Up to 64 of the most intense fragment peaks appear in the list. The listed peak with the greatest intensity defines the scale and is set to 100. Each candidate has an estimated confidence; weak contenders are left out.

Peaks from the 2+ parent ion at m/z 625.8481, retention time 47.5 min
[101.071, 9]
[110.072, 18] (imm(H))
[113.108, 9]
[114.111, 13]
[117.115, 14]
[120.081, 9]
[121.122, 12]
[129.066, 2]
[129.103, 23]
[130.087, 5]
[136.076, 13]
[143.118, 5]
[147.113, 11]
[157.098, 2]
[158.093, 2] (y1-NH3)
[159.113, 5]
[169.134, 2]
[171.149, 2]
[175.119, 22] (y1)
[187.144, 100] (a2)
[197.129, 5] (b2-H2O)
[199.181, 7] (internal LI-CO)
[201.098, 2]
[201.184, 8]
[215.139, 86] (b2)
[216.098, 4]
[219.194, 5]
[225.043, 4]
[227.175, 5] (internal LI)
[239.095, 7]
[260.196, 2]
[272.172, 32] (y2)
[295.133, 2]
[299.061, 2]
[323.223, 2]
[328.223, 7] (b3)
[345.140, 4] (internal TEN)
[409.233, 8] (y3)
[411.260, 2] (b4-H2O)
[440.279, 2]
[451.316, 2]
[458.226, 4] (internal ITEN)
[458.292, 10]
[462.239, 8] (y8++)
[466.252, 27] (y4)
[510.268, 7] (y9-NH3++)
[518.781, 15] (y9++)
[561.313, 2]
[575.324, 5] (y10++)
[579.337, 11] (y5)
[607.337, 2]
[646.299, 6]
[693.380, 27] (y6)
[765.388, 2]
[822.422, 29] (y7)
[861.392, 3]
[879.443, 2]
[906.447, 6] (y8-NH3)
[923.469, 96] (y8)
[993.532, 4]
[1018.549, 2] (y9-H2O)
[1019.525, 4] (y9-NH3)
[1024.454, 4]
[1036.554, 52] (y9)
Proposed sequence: TLITENLGHPR
Confidence: 0.99
Mods: none | Share of listed intensity explained: 74% | Bond coverage: 10 of 10 | Source protein: Low-density lipoprotein receptor-related protein 2 (LRP2, P98164) | Position in protein: 503-513 | Precursor neutral mass: 1249.682 Da

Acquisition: Sample from Homo sapiens. Experimental condition: material: kidney tissue; method: LC-MS/MS, Q Exactive HF. Method used for fragmentation: HCD.